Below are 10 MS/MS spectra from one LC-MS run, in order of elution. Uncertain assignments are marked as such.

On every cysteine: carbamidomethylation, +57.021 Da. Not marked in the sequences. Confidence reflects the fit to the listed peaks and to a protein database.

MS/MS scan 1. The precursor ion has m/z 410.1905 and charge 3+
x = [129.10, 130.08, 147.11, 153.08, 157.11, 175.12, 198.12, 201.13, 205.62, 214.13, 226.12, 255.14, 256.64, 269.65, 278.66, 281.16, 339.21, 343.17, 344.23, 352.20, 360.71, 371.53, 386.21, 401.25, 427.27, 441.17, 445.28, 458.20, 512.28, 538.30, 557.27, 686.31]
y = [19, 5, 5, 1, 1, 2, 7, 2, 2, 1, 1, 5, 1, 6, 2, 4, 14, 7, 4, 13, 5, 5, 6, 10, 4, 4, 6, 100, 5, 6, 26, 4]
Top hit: RGEDVETS[Phospho]KK (likely) or RGEDVET[Phospho]SKK (unlikely)
Assigned peaks for the first candidate:
y1 147.11
b2 214.13
b3 343.17
b4 458.20
b5 557.27
b6 686.31
y1-H2O 129.10
y1-NH3 130.08
y3-H3PO4 344.23
y4-H3PO4 445.28
b4-NH3 441.17

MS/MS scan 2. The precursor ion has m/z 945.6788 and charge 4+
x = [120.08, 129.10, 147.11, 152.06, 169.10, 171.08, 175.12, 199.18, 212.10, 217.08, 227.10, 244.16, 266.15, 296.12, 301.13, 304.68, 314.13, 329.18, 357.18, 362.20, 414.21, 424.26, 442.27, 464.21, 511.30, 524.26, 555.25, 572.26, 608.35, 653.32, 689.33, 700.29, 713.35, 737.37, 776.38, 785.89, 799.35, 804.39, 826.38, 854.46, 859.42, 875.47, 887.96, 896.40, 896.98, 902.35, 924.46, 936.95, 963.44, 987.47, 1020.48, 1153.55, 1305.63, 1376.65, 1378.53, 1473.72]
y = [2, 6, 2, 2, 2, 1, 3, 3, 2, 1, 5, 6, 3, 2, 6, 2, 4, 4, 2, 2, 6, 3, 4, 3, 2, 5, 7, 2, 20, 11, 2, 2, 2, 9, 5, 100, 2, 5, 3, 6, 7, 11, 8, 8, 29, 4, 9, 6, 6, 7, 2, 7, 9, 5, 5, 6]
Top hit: AGQGTSAPPEAS[Phospho]PTAAPESSTSFPPAPTSGMSHPPPAAR (possible) or AGQGTS[Phospho]APPEASPTAAPESSTSFPPAPTSGMSHPPPAAR (unlikely) or AGQGTSAPPEASPT[Phospho]AAPESSTSFPPAPTSGMSHPPPAAR (unlikely)
Assigned peaks for the first candidate:
y1 175.12
y5 511.30
y6 608.35
y6(2+) 304.68
y13 1305.63
y13(2+) 653.32
y15 1473.72
y15(2+) 737.37
y16(2+) 785.89
y16(3+) 524.26
y17(2+) 859.42
y23(2+) 1153.55
b7-H2O 555.25
internal-AP 169.10
internal-ES 217.08
internal-PE 227.10
internal-APP 266.15
internal-PES-H2O 296.12
internal-PES 314.13
immonium F 120.08

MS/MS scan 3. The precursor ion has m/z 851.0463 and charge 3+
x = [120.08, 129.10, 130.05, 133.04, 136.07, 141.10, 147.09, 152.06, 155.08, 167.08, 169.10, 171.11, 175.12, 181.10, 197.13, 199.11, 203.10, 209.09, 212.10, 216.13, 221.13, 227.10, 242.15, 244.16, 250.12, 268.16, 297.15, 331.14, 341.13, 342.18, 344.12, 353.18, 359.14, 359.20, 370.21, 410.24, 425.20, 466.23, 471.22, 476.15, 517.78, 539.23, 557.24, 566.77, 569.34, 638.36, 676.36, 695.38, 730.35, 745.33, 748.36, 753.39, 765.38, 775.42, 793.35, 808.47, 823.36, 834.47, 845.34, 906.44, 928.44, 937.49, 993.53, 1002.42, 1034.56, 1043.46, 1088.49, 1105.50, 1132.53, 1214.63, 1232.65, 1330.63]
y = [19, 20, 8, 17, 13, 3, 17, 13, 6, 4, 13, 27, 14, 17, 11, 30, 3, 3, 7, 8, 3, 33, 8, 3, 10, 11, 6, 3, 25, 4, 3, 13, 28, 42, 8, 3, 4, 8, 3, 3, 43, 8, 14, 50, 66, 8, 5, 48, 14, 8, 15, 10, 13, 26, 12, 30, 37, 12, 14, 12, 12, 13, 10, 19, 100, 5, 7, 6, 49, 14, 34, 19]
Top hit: QLQQS[Phospho]PTPTCPTPELGS[Phospho]PLPSR (probable) or QLQQSPT[Phospho]PTCPTPELGS[Phospho]PLPSR (unlikely)
Modified residues: phosphorylation on S5 and phosphorylation on S17
Order not fixed by the main ion series: Q1-L2, Q4-C10, P11-T12, P13-E14, G16-S17, P18-L19, P20-S21
Assigned peaks for the first candidate:
y1 175.12
y3 359.20
y5 569.34
y7 793.35
y8 906.44
y10 1132.53
y10(2+) 566.77
y12 1330.63
b2 242.15
b3 370.21
y3-NH3 342.18
y6-H3PO4 638.36
y7-H3PO4 695.38
y8-H3PO4 808.47
y10-H3PO4 1034.56
y10-H3PO4(2+) 517.78
y12-H3PO4 1232.65
b3-NH3 353.18
b7-H3PO4 765.38
b9-H2O 1043.46
internal-LG 171.11
internal-PT-H2O 181.10
internal-PT 199.11
internal-PE-H2O 209.09
internal-PE 227.10
internal-PTC-H2O 341.13
internal-PTC 359.14
internal-PTPE 425.20
internal-PTPTC 557.24
immonium C(cam) 133.04

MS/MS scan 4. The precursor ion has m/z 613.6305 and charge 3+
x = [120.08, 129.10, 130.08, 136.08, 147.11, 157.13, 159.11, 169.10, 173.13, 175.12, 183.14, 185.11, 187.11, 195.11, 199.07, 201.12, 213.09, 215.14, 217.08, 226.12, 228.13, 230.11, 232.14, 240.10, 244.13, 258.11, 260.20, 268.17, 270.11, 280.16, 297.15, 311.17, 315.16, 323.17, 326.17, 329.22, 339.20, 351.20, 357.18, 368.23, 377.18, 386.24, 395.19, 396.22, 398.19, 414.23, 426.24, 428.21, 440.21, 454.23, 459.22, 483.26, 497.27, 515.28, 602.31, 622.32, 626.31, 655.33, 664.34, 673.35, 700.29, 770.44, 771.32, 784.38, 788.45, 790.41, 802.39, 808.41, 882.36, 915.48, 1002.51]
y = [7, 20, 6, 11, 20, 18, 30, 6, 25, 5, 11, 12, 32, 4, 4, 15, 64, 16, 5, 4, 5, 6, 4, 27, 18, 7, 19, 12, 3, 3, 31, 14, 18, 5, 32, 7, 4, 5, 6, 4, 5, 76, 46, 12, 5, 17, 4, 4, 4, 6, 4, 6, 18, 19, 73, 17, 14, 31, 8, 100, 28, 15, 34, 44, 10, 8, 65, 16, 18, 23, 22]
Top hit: VSVGAPDLSLEASEGS[Phospho]IK (confident)
Modified residues: phosphorylation on S16
Order not fixed by the main ion series: V1-S2, V3-A5, P6-D7, L8-E11, S13-S16
Assigned peaks:
y1 147.11
y2 260.20
y6 700.29
y7 771.32
b2 187.11
b5 414.23
b7 626.31
y1-H2O 129.10
y1-NH3 130.08
y3-H3PO4 329.22
y4-H3PO4 386.24
y5-H3PO4 515.28
y6-H3PO4 602.31
y7-H3PO4 673.35
y8-H3PO4 802.39
y8-H2O 882.36
y9-H3PO4 915.48
y10-H3PO4 1002.51
y13-H3PO4(2+) 664.34
b2-H2O 169.10
b3-H2O 268.17
b5-H2O 396.22
b9-H2O 808.41
a2 159.11
internal-LS-CO 173.13
internal-SE-H2O 199.07
internal-LS 201.12
internal-PD 213.09
internal-SE 217.08
internal-GAP 226.12
internal-VGA 228.13
internal-SVG 244.13
internal-SVGA 315.16
internal-PDL 326.17

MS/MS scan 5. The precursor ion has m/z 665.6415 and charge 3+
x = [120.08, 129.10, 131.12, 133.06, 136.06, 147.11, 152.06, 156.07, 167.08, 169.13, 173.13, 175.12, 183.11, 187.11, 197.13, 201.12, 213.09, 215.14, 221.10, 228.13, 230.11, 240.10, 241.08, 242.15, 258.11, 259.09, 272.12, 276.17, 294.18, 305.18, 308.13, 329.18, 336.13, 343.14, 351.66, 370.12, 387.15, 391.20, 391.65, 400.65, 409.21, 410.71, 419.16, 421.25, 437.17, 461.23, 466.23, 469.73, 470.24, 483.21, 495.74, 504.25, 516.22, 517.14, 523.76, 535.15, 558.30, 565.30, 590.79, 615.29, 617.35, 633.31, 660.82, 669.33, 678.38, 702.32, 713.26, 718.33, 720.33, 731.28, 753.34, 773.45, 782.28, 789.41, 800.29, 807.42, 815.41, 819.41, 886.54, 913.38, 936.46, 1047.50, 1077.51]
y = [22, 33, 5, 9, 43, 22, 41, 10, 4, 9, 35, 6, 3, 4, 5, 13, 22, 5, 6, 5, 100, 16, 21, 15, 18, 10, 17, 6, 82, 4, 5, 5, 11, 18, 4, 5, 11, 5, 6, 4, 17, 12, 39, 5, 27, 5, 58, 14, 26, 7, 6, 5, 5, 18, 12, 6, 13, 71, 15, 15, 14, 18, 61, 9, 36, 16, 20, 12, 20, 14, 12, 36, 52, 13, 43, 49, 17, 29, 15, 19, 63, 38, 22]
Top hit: ES[Phospho]HTPVSIQEEIVGDFK (possible) or ESHT[Phospho]PVSIQEEIVGDFK (possible)
Assigned peaks for the first candidate:
y1 147.11
y2 294.18
y3 409.21
y4 466.23
y5 565.30
y6 678.38
y7 807.42
y8 936.46
b4 535.15
b6 731.28
y1-H2O 129.10
y2-H2O 276.17
y3-H2O 391.20
y7-H2O 789.41
y9-NH3 1047.50
y9-H2O(2+) 523.76
b3-H3PO4 336.13
b4-H3PO4 437.17
b4-H2O 517.14
b6-H3PO4 633.31
b6-H2O 713.26
b7-H3PO4 720.33
b7-H2O 800.29
b7-H2O(2+) 400.65
b8-H2O 913.38
internal-PV-CO 169.13
internal-SI-CO 173.13
internal-SI-H2O 183.11
internal-VS 187.11
internal-PV 197.13
internal-SI 201.12
internal-QE-CO 230.11
internal-QE-H2O 240.10
internal-EE-H2O 241.08
internal-IQ 242.15
internal-QE 258.11
internal-EE 259.09
internal-VGD 272.12
internal-SIQ 329.18
internal-QEE 387.15
immonium F 120.08

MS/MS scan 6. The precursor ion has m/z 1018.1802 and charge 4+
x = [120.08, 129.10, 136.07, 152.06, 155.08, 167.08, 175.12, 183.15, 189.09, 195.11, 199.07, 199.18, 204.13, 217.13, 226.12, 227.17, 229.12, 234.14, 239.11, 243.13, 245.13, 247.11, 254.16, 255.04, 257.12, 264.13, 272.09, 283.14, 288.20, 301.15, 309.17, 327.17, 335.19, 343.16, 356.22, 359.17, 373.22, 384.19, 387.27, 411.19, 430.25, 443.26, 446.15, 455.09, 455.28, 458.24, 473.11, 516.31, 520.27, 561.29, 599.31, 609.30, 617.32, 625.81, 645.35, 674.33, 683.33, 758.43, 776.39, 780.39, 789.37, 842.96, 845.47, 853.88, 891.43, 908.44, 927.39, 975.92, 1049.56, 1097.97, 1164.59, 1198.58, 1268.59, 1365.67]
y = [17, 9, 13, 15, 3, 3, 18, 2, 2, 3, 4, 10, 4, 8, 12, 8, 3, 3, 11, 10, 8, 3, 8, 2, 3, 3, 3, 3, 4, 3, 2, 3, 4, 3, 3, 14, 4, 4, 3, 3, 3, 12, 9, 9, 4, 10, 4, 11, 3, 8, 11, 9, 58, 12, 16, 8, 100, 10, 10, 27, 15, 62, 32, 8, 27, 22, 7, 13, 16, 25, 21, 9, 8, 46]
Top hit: SS[Phospho]DMDQQEDMISGVENSNVSENDIPFNVQYPGQTSK (unlikely) or S[Phospho]SDMDQQEDMISGVENSNVSENDIPFNVQYPGQTSK (unlikely) or SSDMDQQEDMIS[Phospho]GVENSNVSENDIPFNVQYPGQTSK (unlikely) or SSDMDQQEDMISGVENS[Phospho]NVSENDIPFNVQYPGQTSK (unlikely)
Assigned peaks for the first candidate:
y2 234.14
y3 335.19
y5 520.27
y6 617.32
y6(2+) 309.17
y7 780.39
y8 908.44
y10(2+) 561.29
y12 1365.67
b2 255.04
y1-H2O 129.10
y6-H2O 599.31
y11-H2O(2+) 625.81
y12-H2O(2+) 674.33
b3-H3PO4 272.09
internal-PG 155.08
internal-TS 189.09
internal-PF-CO 217.13
internal-VE 229.12
internal-PF 245.13
internal-QQ 257.12
internal-PGQ 283.14
internal-SNV 301.15
internal-VEN 343.16
internal-PFN 359.17
internal-PGQT 384.19
internal-SEND 446.15
internal-PFNV 458.24
immonium F 120.08

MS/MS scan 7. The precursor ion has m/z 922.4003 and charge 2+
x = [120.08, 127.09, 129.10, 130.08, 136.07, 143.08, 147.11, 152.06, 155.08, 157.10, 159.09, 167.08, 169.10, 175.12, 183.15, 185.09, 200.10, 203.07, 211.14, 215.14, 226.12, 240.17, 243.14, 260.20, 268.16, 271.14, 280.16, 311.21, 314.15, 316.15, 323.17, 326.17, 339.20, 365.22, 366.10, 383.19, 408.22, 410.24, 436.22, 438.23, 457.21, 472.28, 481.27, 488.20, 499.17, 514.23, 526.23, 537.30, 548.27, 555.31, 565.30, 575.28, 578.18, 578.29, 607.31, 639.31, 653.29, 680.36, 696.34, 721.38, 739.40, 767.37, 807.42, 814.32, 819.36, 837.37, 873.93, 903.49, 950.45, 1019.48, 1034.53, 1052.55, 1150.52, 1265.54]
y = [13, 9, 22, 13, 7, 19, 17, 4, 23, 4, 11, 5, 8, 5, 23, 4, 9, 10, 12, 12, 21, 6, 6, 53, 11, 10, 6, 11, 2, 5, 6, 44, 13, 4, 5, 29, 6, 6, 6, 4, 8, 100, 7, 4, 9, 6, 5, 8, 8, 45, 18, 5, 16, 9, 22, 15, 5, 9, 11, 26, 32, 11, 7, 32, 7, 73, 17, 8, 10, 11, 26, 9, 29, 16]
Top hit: AAAGPLDMS[Phospho]LPST[Phospho]PDIK (confident)
Modified residues: phosphorylation on S9 and phosphorylation on T13
Order not fixed by the main ion series: A3-G4, P5-L6, D7-S9, P11-S12, P14-D15
Assigned peaks:
y1 147.11
y2 260.20
y4 472.28
y5 653.29
y7 837.37
y8 950.45
b2 143.08
b4 271.14
b6 481.27
y1-H2O 129.10
y5-H3PO4 555.31
y7-H3PO4 739.40
y7-H2O 819.36
y9-H3PO4 1019.48
y10-H3PO4 1150.52
y11-H3PO4 1265.54
b7-H2O 578.29
a4 243.14
internal-AAG 200.10
internal-AGP 226.12
internal-GPL 268.16
internal-PLD 326.17
internal-AGPL 339.20
internal-PST[Phospho] 366.10
internal-GPLD 383.19
internal-PLDM 457.21
internal-PST[Phospho]PD 578.18

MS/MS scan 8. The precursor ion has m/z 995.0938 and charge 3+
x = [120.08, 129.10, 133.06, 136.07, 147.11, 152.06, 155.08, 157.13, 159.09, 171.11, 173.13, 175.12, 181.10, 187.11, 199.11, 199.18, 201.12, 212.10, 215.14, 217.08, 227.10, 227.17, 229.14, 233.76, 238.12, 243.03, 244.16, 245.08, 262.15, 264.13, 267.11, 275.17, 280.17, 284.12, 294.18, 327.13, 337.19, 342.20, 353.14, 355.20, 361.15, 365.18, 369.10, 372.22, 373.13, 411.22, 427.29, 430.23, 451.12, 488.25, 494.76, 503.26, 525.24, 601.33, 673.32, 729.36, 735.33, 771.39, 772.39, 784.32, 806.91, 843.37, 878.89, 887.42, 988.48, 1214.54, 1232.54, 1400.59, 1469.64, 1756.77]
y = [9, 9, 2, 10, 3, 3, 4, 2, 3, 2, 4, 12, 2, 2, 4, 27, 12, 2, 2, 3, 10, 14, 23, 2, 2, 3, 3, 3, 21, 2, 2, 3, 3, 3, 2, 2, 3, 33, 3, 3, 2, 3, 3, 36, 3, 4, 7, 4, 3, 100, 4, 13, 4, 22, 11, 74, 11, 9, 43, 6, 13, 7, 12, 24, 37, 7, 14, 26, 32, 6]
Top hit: LLDLS[Phospho]DSTSVASFPS[Phospho]ADETDGNLPESR (possible) or LLDLSDS[Phospho]TSVASFPS[Phospho]ADETDGNLPESR (unlikely) or LLDLSDSTS[Phospho]VASFPS[Phospho]ADETDGNLPESR (unlikely) or LLDLSDSTSVAS[Phospho]FPS[Phospho]ADETDGNLPESR (unlikely)
Assigned peaks for the first candidate:
y1 175.12
y2 262.15
y4 488.25
y5 601.33
y7 772.39
y8 887.42
y11 1232.54
y14(2+) 784.32
b2 227.17
b3 342.20
y11-H2O 1214.54
y14-H3PO4 1469.64
y14-H3PO4(2+) 735.33
a2 199.18
internal-VA 171.11
internal-SV 187.11
internal-PE-CO 199.11
internal-TD 217.08
internal-PE 227.10
internal-DE 245.08
internal-PS[Phospho]AD 451.12
immonium F 120.08

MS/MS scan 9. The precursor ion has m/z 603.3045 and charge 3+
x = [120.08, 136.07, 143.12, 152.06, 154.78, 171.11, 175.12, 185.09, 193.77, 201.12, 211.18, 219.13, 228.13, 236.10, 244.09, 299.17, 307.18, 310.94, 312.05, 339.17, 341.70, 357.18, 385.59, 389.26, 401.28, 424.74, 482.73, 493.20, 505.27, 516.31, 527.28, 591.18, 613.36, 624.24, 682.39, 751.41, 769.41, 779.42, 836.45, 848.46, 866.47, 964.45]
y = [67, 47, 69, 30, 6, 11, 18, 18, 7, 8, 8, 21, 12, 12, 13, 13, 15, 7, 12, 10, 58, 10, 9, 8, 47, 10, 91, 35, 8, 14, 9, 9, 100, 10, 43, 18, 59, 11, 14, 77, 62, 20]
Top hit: GIENLAFVPSS[Phospho]PDILR (confident)
Modified residues: phosphorylation on S11
Order not fixed by the main ion series: G1-I2, E3-L5, A6-V8, P9-S11
Assigned peaks:
y1 175.12
y3 401.28
y4 516.31
y5 613.36
y5(2+) 307.18
y8 964.45
y8(2+) 482.73
b2 171.11
b5 527.28
y6-H3PO4 682.39
y6-H3PO4(2+) 341.70
y7-H3PO4 769.41
y8-H3PO4 866.47
a2 143.12
internal-PS 185.09
internal-NL 228.13
internal-EN 244.09
internal-NLA 299.17
internal-IEN-H2O 339.17
internal-IEN 357.18
immonium F 120.08

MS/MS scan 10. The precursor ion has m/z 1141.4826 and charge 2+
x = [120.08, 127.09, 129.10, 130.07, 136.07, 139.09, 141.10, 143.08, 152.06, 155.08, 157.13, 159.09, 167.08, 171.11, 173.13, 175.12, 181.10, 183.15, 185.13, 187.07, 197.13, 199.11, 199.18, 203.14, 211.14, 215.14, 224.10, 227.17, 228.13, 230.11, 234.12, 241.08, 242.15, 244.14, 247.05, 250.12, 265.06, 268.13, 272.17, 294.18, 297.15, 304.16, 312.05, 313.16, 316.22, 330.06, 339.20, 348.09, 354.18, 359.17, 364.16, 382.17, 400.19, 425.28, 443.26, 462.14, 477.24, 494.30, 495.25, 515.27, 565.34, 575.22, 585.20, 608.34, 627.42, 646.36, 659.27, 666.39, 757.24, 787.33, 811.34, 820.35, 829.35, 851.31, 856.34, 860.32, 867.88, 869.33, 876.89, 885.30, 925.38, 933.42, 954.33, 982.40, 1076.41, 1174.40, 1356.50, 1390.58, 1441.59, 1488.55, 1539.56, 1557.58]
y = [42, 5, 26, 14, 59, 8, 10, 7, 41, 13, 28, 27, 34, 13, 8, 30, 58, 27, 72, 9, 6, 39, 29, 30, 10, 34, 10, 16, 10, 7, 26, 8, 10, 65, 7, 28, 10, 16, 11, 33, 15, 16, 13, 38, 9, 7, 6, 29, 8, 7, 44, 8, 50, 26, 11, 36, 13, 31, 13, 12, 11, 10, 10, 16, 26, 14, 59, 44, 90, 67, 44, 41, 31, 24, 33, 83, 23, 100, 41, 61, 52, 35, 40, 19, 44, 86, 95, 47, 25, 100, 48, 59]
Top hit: RSS[Phospho]SSGDQSSDSLNS[Phospho]PTLLAL (possible) or RS[Phospho]SSSGDQSSDSLNS[Phospho]PTLLAL (unlikely) or RSSS[Phospho]SGDQSSDSLNS[Phospho]PTLLAL (unlikely)
Assigned peaks for the first candidate:
y2 203.14
y3 316.22
y6 627.42
b2 244.14
b5 585.20
b7 757.24
b8 885.30
b11 1174.40
b14 1488.55
y2-H2O 185.13
b3-H3PO4 313.16
b4-H3PO4 400.19
b7-H3PO4 659.27
b8-H3PO4 787.33
b9-H2O 954.33
b11-H3PO4 1076.41
b13-H2O 1356.50
b14-H3PO4 1390.58
b15-H3PO4 1557.58
internal-PTLL 425.28

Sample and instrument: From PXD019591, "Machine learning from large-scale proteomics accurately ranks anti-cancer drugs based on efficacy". Sampled organism(s): Homo sapiens. Experimental condition: material: cancer cell line. Digestion was done with trypsin. Spectrometer: Q Exactive Plus.